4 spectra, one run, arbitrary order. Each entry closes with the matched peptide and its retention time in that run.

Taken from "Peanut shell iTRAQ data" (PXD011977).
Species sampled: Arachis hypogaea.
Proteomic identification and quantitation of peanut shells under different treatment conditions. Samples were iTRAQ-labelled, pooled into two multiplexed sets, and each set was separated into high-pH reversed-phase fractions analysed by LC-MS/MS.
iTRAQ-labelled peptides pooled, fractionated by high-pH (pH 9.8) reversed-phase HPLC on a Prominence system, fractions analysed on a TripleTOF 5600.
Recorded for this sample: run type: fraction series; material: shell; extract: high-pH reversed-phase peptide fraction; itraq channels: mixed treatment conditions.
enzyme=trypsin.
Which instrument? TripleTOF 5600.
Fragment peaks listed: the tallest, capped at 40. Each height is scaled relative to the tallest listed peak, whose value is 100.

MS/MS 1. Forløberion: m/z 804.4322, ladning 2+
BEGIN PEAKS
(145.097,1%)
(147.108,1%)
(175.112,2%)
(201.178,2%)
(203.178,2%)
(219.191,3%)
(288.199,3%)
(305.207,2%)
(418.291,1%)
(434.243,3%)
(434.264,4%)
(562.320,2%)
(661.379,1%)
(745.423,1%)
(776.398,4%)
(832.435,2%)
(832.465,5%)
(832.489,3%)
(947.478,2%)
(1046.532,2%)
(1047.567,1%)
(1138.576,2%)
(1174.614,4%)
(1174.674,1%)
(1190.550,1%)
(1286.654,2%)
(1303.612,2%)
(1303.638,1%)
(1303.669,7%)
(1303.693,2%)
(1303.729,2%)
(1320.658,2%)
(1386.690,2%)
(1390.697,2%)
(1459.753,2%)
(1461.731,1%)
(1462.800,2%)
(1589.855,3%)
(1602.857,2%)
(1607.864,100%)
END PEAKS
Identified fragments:
y(2)+	288.199
y(6)+	745.423
y(7)+	832.465
y(8)+	947.478
y(9)+	1046.532
y(10)+	1174.614
b(1)+	434.264
b(2)+	562.320
b(3)+	661.379
b(4)+	776.398
b(9)+	1320.658
b(9)-NH3+	1303.638
Candidates, best first:
1) (itraq8)-EQVDSLSQELR (0.99)
tR = 18.5 min

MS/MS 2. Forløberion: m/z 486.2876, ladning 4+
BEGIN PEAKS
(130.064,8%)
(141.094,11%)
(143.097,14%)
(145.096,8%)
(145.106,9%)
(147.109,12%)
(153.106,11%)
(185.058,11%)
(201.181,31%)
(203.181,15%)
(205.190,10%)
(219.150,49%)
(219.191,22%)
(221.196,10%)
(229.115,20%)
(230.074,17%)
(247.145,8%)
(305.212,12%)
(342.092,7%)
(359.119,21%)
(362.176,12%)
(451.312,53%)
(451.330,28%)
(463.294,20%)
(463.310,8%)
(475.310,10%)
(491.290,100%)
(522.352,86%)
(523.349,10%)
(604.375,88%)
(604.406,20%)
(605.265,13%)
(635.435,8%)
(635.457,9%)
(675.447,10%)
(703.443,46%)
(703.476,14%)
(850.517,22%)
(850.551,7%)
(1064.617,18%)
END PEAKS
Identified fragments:
y(1)+	451.312
y(2)+	522.352
y(3)+	635.435
b(1)+	491.290
b(2)+	604.375
b(3)+	703.443
b(4)+	850.517
b(6)+	1064.617
a(1)+	463.294
a(3)+	675.447
int. VF-CO	219.150
int. DN	230.074
int. VF	247.145
int. DNE	359.119
cleaved tag	305.212
Candidates, best first:
1) (itraq8)-WIVFVDNEIAK(itraq8) (0.99)
tR = 53.4 min

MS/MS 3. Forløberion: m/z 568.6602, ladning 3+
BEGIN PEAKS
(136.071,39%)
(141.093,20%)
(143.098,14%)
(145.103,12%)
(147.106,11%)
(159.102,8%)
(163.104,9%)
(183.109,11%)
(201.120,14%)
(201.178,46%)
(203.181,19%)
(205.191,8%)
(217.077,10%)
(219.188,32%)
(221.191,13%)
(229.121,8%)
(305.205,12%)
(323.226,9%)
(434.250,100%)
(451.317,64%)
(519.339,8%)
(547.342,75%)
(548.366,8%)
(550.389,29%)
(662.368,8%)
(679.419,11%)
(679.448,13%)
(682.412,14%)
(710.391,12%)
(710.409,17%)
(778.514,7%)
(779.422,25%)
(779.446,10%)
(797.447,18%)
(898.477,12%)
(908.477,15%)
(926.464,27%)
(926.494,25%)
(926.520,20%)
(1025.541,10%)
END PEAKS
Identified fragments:
y(1)+	451.317
y(2)+	550.389
y(3)+	679.419
b(1)+	434.250
b(2)+	547.342
b(3)+	710.409
b(4)+	797.447
b(5)+	926.464
b(6)+	1025.541
b(4)-H2O+	779.422
b(5)-H2O+	908.477
a(2)+	519.339
a(3)+	682.412
a(5)+	898.477
Candidates, best first:
1) (itraq8)-ELYSEVEVK(itraq8) (0.99)
tR = 19.8 min

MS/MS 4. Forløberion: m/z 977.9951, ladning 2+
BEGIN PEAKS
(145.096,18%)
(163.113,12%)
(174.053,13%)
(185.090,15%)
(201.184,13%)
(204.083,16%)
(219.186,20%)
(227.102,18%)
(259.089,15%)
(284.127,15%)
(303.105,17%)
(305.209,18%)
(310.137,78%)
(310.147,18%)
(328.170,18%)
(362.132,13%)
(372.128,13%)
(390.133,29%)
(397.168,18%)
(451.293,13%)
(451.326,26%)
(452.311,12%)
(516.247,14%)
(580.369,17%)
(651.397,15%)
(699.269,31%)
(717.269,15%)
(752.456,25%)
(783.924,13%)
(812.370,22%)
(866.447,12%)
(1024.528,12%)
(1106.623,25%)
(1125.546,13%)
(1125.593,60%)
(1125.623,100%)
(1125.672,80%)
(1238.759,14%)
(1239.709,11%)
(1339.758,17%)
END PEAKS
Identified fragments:
y(1)+	451.326
y(2)+	580.369
y(3)+	651.397
y(4)+	752.456
y(7)+	1125.623
y(9)+	1339.758
b(2)+	303.105
b(3)+	390.133
b(3)-H2O+	372.128
b(6)-H2O+	699.269
b(7)-H2O+	812.370
Candidates, best first:
1) (ac)-MESPETLPFETAEK(itraq8) (0.99)
tR = 37.3 min